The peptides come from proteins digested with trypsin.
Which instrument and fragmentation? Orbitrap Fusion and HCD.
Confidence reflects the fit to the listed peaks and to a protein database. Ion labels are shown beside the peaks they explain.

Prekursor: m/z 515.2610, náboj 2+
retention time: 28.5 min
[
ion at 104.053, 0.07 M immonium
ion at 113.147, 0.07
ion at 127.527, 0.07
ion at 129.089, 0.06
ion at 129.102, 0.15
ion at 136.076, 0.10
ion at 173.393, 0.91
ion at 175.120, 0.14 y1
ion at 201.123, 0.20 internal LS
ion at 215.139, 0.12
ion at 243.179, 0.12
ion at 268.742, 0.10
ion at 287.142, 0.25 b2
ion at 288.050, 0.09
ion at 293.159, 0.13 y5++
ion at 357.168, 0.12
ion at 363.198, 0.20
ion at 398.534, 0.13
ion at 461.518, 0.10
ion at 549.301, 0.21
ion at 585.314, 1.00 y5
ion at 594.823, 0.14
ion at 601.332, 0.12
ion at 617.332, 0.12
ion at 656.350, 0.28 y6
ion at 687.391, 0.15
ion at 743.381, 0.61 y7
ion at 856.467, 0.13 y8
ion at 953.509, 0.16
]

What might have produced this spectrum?
(+42.01)-MLSAPQQGR
Chance of being right: 99%

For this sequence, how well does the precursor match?
Calculation gives m/z 515.2609, hence an error of +0.1 ppm.

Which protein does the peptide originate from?
DUF2029 domain-containing protein (FEAC_18350, A0A0D8FT68), residues 1 to 9.

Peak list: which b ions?
b2.